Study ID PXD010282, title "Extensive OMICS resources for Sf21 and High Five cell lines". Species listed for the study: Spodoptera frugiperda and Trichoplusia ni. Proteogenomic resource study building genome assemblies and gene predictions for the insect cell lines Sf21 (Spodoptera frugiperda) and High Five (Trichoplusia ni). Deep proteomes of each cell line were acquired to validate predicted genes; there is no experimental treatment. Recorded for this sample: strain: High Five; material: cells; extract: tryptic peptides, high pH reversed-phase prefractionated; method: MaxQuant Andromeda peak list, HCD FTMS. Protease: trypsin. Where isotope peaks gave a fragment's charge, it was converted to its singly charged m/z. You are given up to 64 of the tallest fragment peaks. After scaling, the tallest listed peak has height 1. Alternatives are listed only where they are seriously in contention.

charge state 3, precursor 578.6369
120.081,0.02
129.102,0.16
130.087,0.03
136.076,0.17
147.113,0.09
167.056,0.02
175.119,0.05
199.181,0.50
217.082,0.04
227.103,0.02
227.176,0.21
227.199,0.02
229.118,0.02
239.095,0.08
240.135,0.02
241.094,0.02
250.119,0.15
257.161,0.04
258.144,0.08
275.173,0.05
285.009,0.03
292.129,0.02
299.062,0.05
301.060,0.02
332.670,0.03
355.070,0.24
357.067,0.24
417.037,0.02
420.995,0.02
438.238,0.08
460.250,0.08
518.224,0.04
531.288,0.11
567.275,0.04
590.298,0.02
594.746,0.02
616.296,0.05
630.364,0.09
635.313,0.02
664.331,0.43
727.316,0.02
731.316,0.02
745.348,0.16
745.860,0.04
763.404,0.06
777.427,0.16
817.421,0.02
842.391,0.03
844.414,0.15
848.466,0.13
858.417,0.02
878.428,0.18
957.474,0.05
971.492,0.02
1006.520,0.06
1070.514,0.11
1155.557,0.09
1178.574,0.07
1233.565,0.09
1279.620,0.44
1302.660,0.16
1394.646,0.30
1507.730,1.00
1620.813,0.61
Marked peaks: y1-H2O+ at 129.102 | y1-NH3+ at 130.087 | Y immonium at 136.076 | y1+ at 147.113 | a2+ at 199.181 | internal DT at 217.082 | internal PE at 227.103 | b2+ at 227.176 | internal LD at 229.118 | y2-H2O+ at 257.161 | y2-NH3+ at 258.144 | y2+ at 275.173 | internal YQ at 292.129 | y5++ at 332.670 | y3+ at 438.238 | internal PEYQ at 518.224 | y4+ at 567.275 | y5+ at 664.331 | y13-NH3++ at 745.860 | y6+ at 763.404 | y7+ at 878.428 | y8+ at 1006.520 | y10+ at 1178.574 | y11+ at 1279.620 | y12+ at 1394.646 | y13+ at 1507.730 | y14+ at 1620.813
Top hit: ILLDTGDKDVPEYQK
Confidence: 99%
Theoretical neutral mass: 1732.8883 Da | Error: +0.3 ppm | Protein: Beta-lactamase-like protein 2 homolog (LOC113501039, A0A7E5WBM1) | Neutral mass: 1732.889 Da | Residues the ladder does not order: G6-D7